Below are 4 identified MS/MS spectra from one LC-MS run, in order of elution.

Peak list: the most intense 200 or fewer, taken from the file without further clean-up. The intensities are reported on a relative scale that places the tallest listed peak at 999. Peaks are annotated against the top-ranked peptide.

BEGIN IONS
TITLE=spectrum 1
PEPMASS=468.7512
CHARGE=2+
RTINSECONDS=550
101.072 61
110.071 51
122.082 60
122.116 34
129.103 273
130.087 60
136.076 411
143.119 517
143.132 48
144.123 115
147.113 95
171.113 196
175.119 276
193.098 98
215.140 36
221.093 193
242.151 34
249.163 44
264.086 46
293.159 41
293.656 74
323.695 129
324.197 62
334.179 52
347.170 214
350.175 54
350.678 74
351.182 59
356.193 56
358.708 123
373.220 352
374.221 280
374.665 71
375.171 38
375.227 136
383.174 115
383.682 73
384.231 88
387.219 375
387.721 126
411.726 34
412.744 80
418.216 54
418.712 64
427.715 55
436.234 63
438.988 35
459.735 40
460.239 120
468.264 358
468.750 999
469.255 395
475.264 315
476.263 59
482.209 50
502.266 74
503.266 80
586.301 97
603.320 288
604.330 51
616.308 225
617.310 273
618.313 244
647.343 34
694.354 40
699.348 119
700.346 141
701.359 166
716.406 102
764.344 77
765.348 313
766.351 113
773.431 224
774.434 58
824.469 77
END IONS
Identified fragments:
| m/z | ion |
|---|---|
| 175.12 | y1 +R |
| 347.17 | y3 +GD |
| 475.26 | y4 +K |
| 603.32 | y5 +Q |
| 716.41 | y6 +L |
| 358.71 | y6++ |
| 773.43 | y7 +G |
| 387.22 | y7++ |
| 221.09 | b2 +YG |
| 334.18 | b3 +L |
| 586.30 | y5-NH3 |
| 293.16 | y5-H2O++ |
| 293.66 | y5-NH3++ |
| 193.10 | a2 |
| 460.24 | p-NH3++ |
| 468.75 | p++ |
| 101.07 | imm(Q) |
| 136.08 | imm(Y) |
| 387.72 | y7++ isotope |
| 469.26 | p++ isotope |
| 476.26 | y4 isotope |
| 774.43 | y7 isotope |
Possible sequences:
1) YGLQKGDR [near certain]
Molecular formula: C40H65N13O13
Precursor mass error: +5.7 ppm

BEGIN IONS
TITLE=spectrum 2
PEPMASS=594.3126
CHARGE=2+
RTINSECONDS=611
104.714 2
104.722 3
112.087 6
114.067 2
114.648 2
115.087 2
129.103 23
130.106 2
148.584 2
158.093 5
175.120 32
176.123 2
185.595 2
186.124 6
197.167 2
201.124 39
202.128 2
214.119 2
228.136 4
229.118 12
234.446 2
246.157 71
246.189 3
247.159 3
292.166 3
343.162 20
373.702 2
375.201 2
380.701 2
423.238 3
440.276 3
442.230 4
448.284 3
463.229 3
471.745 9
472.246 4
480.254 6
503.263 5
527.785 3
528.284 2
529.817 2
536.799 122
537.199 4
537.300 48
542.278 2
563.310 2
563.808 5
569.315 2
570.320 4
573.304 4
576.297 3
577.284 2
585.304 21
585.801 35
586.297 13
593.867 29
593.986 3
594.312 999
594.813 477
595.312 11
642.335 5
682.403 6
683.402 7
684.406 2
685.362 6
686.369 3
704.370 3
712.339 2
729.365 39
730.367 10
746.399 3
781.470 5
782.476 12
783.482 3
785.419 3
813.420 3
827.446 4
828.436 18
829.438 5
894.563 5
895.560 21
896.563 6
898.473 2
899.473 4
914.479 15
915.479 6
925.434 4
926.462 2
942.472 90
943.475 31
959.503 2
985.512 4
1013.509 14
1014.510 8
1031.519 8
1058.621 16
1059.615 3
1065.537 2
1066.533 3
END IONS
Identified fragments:
| m/z | ion |
|---|---|
| 175.12 | y1 +R |
| 246.16 | y2 +A |
| 375.20 | y3 +E |
| 503.26 | y4 +Q |
| 746.40 | y6 +SR |
| 373.70 | y6++ |
| 423.24 | y7++ +V |
| 959.50 | y8 +N |
| 480.25 | y8++ |
| 536.80 | y9++ +I |
| 229.12 | b2 +DI |
| 343.16 | b3 +N |
| 442.23 | b4 +V |
| 685.36 | b6 +SR |
| 813.42 | b7 +Q |
| 942.47 | b8 +E |
| 471.75 | b8++ |
| 1013.51 | b9 +A |
| 158.09 | y1-NH3 |
| 642.34 | y5-NH3 |
| 729.37 | y6-NH3 |
| 827.45 | y7-H2O |
| 828.44 | y7-NH3 |
| 527.79 | y9-H2O++ |
| 925.43 | b8-NH3 |
| 463.23 | b8-NH3++ |
| 201.12 | a2 |
| 914.48 | a8 |
| 985.51 | a9 |
| 585.30 | p-H2O++ |
| 585.80 | p-NH3++ |
| 594.31 | p++ |
| 186.12 | int NV-CO |
| 214.12 | int NV |
| 228.14 | int IN |
| 112.09 | imm(R-NH3) |
| 176.12 | y1 isotope |
| 202.13 | a2 isotope |
| 247.16 | y2 isotope |
| 472.25 | b8++ isotope |
| 528.28 | y9-H2O++ isotope |
| 537.30 | y9++ isotope |
| 586.30 | p-NH3++ isotope |
| 594.81 | p++ isotope |
| 595.31 | p++ 2nd isotope |
| 686.37 | b6 isotope |
| 730.37 | y6-NH3 isotope |
| 829.44 | y7-NH3 isotope |
| 915.48 | a8 isotope |
| 943.48 | b8 isotope |
| 1014.51 | b9 isotope |
Possible sequences:
1) DINVSRQEAR [near certain]
Molecular formula: C47H82N18O18
Precursor mass error: +4.4 ppm
Probable second peptide in the scan: KYLVLEHKR (2+, m/z 593.36): b2 292.17, y3 440.28, y4 569.32, y5 682.40, y6 781.47

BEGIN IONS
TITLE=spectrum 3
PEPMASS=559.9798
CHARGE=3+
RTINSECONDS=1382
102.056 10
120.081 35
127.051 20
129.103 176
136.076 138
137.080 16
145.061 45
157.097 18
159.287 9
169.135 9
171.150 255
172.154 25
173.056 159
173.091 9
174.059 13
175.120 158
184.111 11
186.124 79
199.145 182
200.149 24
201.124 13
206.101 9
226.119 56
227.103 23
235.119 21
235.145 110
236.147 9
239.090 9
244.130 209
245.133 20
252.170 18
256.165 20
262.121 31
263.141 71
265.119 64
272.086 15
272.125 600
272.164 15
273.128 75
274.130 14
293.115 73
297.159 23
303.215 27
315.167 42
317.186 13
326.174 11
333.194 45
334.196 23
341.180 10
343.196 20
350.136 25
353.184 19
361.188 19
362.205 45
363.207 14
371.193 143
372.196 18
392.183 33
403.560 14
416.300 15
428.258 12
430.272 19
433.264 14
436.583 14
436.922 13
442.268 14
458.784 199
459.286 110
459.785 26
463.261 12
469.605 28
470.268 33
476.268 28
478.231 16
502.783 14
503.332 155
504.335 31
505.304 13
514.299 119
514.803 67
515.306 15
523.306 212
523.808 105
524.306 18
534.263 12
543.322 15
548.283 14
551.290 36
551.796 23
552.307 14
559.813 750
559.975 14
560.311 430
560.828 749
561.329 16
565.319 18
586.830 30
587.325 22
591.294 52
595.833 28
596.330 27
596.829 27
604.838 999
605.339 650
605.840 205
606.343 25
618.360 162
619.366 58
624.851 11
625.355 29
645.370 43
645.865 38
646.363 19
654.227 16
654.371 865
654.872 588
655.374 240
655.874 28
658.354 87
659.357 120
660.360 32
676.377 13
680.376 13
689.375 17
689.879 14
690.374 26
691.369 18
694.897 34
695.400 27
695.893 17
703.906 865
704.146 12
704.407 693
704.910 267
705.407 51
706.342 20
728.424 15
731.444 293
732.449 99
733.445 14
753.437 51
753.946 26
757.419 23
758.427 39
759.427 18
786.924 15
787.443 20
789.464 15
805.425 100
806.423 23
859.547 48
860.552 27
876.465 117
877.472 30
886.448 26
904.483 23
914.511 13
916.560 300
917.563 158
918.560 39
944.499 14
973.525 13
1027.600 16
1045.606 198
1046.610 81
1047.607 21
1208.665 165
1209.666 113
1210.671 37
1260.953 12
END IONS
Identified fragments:
| m/z | ion |
|---|---|
| 175.12 | y1 +R |
| 303.22 | y2 +K |
| 416.30 | y3 +L |
| 503.33 | y4 +S |
| 252.17 | y4++ |
| 618.36 | y5 +D |
| 731.44 | y6 +L |
| 859.55 | y7 +K |
| 430.27 | y7++ |
| 916.56 | y8 +G |
| 458.78 | y8++ |
| 1045.61 | y9 +E |
| 523.31 | y9++ |
| 1208.67 | y10 +Y |
| 604.84 | y10++ |
| 654.37 | y11++ +V |
| 703.91 | y12++ +V |
| 469.61 | y12+++ |
| 753.44 | y13++ +V |
| 173.06 | b2 +DG |
| 272.13 | b3 +V |
| 371.19 | b4 +V |
| 1027.60 | y9-H2O |
| 514.30 | y9-H2O++ |
| 595.83 | y10-H2O++ |
| 645.37 | y11-H2O++ |
| 694.90 | y12-H2O++ |
| 353.18 | b4-H2O |
| 145.06 | a2 |
| 244.13 | a3 |
| 343.20 | a4 |
| 559.98 | p+++ |
| 129.10 | int GV-CO |
| 157.10 | int GV |
| 171.15 | int VV-CO |
| 186.12 | int GK |
| 199.15 | int VV |
| 201.12 | int SL |
| 235.15 | int VY-CO |
| 256.17 | int GVV |
| 263.14 | int VY |
| 265.12 | int YE-CO |
| 293.12 | int YE |
| 297.16 | int EGK-H2O |
| 315.17 | int EGK |
| 350.14 | int YEG |
| 392.18 | int VYE |
| 478.23 | int YEGK |
| 102.06 | imm(E) |
| 136.08 | imm(Y) |
| 137.08 | imm(Y) isotope |
| 172.15 | int VV-CO isotope |
| 174.06 | b2 isotope |
| 200.15 | int VV isotope |
| 236.15 | int VY-CO isotope |
| 245.13 | a3 isotope |
| 273.13 | b3 isotope |
| 274.13 | b3 2nd isotope |
| 372.20 | b4 isotope |
| 459.29 | y8++ isotope |
| 459.79 | y8++ 2nd isotope |
| 504.34 | y4 isotope |
| 514.80 | y9-H2O++ isotope |
| 515.31 | y9-H2O++ 2nd isotope |
| 523.81 | y9++ isotope |
| 524.31 | y9++ 2nd isotope |
| 596.33 | y10-H2O++ isotope |
| 596.83 | y10-H2O++ 2nd isotope |
| 605.34 | y10++ isotope |
| 605.84 | y10++ 2nd isotope |
| 606.34 | y10++ 3rd isotope |
| 619.37 | y5 isotope |
| 654.87 | y11++ isotope |
| 655.37 | y11++ 2nd isotope |
| 655.87 | y11++ 3rd isotope |
| 695.40 | y12-H2O++ isotope |
| 704.41 | y12++ isotope |
| 704.91 | y12++ 2nd isotope |
| 705.41 | y12++ 3rd isotope |
| 732.45 | y6 isotope |
| 860.55 | y7 isotope |
| 917.56 | y8 isotope |
| 918.56 | y8 2nd isotope |
| 1046.61 | y9 isotope |
| 1047.61 | y9 2nd isotope |
| 1209.67 | y10 isotope |
| 1210.67 | y10 2nd isotope |
Possible sequences:
1) DGVVVYEGKLDSLKR [near certain]
Molecular formula: C74H124N20O24
Precursor mass error: +4.7 ppm
Probable second peptide in the scan: FGGVVPEVASR (2+, m/z 559.30): b3 262.12, b4 361.19, y6 658.35, y7 757.42

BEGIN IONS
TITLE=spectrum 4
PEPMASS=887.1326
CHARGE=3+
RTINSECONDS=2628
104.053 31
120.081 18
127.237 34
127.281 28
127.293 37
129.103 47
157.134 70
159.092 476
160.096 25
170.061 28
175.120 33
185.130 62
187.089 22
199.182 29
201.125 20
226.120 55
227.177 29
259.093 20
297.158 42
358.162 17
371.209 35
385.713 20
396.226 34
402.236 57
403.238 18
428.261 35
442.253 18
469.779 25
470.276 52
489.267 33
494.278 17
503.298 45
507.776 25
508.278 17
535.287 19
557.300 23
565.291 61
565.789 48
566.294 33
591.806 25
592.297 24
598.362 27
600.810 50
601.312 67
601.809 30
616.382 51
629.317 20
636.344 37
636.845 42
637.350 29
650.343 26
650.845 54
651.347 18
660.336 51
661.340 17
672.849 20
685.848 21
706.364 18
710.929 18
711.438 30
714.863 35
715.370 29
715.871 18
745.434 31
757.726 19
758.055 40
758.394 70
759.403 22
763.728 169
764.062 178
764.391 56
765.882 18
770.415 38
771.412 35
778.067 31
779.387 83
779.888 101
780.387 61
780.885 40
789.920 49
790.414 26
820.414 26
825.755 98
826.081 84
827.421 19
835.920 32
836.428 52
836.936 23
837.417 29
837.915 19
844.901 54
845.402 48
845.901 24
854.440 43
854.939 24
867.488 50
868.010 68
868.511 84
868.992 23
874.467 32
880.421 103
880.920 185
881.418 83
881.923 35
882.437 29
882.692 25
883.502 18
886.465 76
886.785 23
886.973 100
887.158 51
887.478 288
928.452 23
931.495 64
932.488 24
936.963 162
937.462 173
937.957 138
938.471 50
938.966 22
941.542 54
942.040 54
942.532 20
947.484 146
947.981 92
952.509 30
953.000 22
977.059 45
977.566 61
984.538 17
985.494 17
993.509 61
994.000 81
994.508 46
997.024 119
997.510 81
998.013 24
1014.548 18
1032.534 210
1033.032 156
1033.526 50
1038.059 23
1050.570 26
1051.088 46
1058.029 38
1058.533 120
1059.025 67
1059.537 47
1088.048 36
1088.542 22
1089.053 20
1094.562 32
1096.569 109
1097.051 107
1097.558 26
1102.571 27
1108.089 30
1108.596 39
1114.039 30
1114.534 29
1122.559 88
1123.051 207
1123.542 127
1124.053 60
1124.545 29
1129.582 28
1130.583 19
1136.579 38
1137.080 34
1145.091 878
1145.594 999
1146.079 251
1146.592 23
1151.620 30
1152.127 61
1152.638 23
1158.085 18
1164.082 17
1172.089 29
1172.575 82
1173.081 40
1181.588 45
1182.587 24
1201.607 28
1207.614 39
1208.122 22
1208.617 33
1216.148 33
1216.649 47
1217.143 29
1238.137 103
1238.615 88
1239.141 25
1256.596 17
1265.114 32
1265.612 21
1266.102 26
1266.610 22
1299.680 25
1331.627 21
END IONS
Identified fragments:
| m/z | ion |
|---|---|
| 175.12 | y1 +R |
| 503.30 | y5 |
| 616.38 | y6 +I |
| 874.47 | y8 +EE |
| 931.50 | y9 +G |
| 1094.56 | y10 +Y |
| 1181.59 | y11 +S |
| 789.92 | y14++ +RQL |
| 854.44 | y15++ +E |
| 947.48 | y16++ +W |
| 997.02 | y17++ +V |
| 1032.53 | y18++ +A |
| 1096.57 | y19++ +Q |
| 1145.09 | y20++ +P |
| 763.73 | y20+++ |
| 1238.14 | y21++ +W |
| 825.76 | y21+++ |
| 185.13 | b2 +AL |
| 371.21 | b3 +W |
| 952.51 | b8 |
| 428.26 | y4-H2O |
| 1088.05 | y19-NH3++ |
| 1136.58 | y20-NH3++ |
| 157.13 | a2 |
| 297.16 | int PQA |
| 396.23 | int PQAV |
| 159.09 | imm(W) |
| 160.10 | imm(W) isotope |
| 764.06 | y20+++ isotope |
| 764.39 | y20+++ 2nd isotope |
| 854.94 | y15++ isotope |
| 947.98 | y16++ isotope |
| 1033.03 | y18++ isotope |
| 1033.53 | y18++ 2nd isotope |
| 1088.54 | y19-NH3++ isotope |
| 1089.05 | y19-NH3++ 2nd isotope |
| 1137.08 | y20-NH3++ isotope |
| 1145.59 | y20++ isotope |
| 1182.59 | y11 isotope |
Possible sequences:
1) ALWPQAVWERQLSYGEEIGLGTR [near certain]
Molecular formula: C121H183N33O35
Precursor mass error: +7.7 ppm

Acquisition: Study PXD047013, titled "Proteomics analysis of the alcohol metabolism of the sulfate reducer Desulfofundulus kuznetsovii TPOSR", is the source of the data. The sample derives from Desulfofundulus sp. TPOSR. Sample conditions: strain: TPOSR (DSM 110707); genome: GCF_011393055.1; material: cells; treatment: lactate (20 mM) as electron donor; time: mid-exponential phase. The peptides result from digestion with trypsin. Instrument used: Orbitrap Exploris 480. Fragmentation used: HCD.